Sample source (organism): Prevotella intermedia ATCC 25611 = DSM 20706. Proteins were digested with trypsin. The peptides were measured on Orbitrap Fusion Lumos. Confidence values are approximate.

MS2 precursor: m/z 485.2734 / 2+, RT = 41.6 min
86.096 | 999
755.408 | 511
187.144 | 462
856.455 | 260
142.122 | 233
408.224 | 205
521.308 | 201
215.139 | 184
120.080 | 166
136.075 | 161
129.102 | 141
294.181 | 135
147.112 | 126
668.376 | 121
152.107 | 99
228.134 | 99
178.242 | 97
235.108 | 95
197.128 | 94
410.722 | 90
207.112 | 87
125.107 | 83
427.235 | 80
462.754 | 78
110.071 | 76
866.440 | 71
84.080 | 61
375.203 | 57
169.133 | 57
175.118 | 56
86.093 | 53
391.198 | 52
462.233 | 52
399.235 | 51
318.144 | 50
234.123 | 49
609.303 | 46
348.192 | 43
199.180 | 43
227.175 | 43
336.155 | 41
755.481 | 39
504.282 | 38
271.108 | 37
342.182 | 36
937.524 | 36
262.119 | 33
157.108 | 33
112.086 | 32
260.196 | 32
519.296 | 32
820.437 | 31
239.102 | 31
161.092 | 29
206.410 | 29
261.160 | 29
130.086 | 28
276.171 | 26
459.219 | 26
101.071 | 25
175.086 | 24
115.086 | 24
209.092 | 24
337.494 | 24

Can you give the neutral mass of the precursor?
It is 968.532 Da, since (m/z − 1.00728) × 2 gives that value.

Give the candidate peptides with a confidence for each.
LTSFLNFK (confident)

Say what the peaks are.
147.11 (y_1), 294.18 (y_2), 408.22 (y_3), 521.31 (y_4), 261.16 (y_4 2+), 668.38 (y_5), 755.41 (y_6), 856.46 (y_7), 215.14 (b_2), 129.10 (y_1-H2O), 130.09 (y_1-NH3), 276.17 (y_2-H2O), 391.20 (y_3-NH3), 504.28 (y_4-NH3), 197.13 (b_2-H2O), 187.14 (a_2), 207.11 (internal-SF-CO), 228.13 (internal-LN), 234.12 (internal-NF-CO), 235.11 (internal-SF), 262.12 (internal-NF), 318.14 (internal-TSF-H2O), 336.16 (internal-TSF), 348.19 (internal-SFL), 375.20 (internal-FLN), 462.23 (internal-SFLN), 84.08 (K-NH3 immonium), 86.10 (L/I immonium), 120.08 (F immonium)

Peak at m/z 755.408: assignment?
m/z 755.408 is assigned as y_6, that is, the last 6 residues (SFLNFK), charge 1+.

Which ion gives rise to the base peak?
At m/z 86.096 the ion is L/I immonium, which denotes the immonium ion of leucine or isoleucine.

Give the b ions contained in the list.
b2.

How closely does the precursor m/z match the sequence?
Theoretical m/z 485.2738; mass error -0.9 ppm.